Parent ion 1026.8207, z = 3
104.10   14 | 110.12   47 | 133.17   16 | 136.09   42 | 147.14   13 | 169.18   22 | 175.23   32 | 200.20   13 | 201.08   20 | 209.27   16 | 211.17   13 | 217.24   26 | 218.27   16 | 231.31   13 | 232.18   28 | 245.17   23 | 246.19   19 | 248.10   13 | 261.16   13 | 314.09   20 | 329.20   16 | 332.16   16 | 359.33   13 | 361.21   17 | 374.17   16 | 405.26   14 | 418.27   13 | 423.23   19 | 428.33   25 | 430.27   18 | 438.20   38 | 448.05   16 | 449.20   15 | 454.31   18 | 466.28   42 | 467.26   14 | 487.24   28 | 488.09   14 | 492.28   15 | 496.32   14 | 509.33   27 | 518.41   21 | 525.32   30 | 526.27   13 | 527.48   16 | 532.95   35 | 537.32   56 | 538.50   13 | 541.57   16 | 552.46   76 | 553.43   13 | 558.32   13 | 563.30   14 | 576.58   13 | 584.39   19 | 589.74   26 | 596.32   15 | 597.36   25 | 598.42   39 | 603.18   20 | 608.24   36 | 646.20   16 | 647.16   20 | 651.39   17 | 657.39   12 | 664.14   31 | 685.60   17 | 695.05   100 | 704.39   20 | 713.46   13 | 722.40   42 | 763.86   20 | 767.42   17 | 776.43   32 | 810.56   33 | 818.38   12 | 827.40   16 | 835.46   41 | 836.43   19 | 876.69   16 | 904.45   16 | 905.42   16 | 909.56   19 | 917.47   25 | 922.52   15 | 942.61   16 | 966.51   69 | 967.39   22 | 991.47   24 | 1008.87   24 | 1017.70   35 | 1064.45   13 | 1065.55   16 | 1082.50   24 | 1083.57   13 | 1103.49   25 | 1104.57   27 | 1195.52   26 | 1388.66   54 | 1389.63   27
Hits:
  AEQHAANLSC(cam)IMVTYPSTHGVYEETIR selected as M+1 - probable, 90%
PTMs: carbamidomethylation on C10 | Neutral mass: 3077.440 Da (M+1 peak)
Ions assigned: 104.10 M immonium; 110.12 H immonium; 136.09 Y immonium; 175.23 y1; 201.08 b2; 329.20 b3; 418.27 b8^2; 466.28 b4; 467.26 b4 M+1; 509.33 a5; 518.41 y4; 537.32 b5; 538.50 b5 M+1; 552.46 y9^2; 598.42 b11^2; 608.24 b6; 664.14 b12^2; 695.05 y12^2; 704.39 b7-18 or b13-18^2; 713.46 b13^2; 722.40 b7; 763.86 b14^2; 776.43 y13^2; 810.56 y6; 835.46 b8; 836.43 b8 M+1; 876.69 y15^2; 904.45 b9-18; 909.56 y7; 922.52 b9; 966.51 y8; 967.39 y8 M+1; 1065.55 b10-17; 1082.50 b10; 1083.57 b10 M+1; 1103.49 y9; 1195.52 b11; 1388.66 y12; 1389.63 y12 M+1

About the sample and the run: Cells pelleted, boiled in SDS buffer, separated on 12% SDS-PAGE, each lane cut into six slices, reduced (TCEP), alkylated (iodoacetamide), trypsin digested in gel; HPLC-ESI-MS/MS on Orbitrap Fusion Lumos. Conditions of this sample: organism: Salmonella enterica serovar Typhimurium; material: cells; medium: M9CA medium with glucose. Proteolysis was carried out with trypsin. The spectra were recorded on Orbitrap Fusion Lumos. Fragment tolerance: 0.5 m/z.